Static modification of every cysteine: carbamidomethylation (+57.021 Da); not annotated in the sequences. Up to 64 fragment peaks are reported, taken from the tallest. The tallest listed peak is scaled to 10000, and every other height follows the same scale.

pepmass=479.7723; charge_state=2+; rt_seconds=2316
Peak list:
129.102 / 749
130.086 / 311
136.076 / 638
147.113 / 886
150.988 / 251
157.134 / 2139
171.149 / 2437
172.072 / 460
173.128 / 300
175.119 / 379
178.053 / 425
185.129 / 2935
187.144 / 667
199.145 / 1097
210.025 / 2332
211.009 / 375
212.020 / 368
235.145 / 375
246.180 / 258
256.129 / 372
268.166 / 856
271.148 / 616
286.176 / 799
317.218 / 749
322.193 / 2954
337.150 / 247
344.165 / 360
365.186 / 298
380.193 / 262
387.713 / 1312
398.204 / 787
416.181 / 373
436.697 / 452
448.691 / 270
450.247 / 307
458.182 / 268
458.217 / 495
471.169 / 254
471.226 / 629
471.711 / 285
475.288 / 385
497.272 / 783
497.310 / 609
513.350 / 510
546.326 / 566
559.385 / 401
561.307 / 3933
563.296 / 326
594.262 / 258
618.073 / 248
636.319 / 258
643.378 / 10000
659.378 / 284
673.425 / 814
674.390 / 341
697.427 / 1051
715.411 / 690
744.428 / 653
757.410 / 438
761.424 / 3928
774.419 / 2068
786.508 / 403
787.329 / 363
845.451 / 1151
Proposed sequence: LAMPASAAVK
Conf.: 99%
Modified residues: none
Chemical formula: C42H75N11O12S
Mass error: -1.8 ppm
Backbone bonds with an ion: 8 of 9
Neutral mass: 957.530 Da
Order not fixed by the main ion series: S6-A7
Explained peaks: [(129.102, "y1-H2O"), (130.086, "y1-NH3"), (147.113, "y1"), (157.134, "a2"), (185.129, "b2"), (246.180, "y2"), (256.129, "internal PAS"), (317.218, "y3"), (322.193, "y7++"), (387.713, "y8++"), (398.204, "internal PASAA"), (475.288, "y5"), (497.272, "internal PASAAV"), (546.326, "y6"), (643.378, "y7"), (774.419, "y8"), (845.451, "y9")]
Probable second peptide in the scan: VVSIPVM[Oxidation]AK [z=2] - b2 199.145, b3 286.176, y3 365.186, y5 561.307, y6 674.390, y7 761.424

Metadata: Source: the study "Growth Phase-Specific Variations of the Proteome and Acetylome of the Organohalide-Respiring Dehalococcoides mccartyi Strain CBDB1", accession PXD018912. The biological material was derived from Dehalococcoides mccartyi CBDB1. Conditions of this sample: strain: CBDB1; material: cells; medium: carbonate-buffered synthetic medium with acetate, hydrogen and 1,2,3-trichlorobenzene. The digest was prepared with trypsin.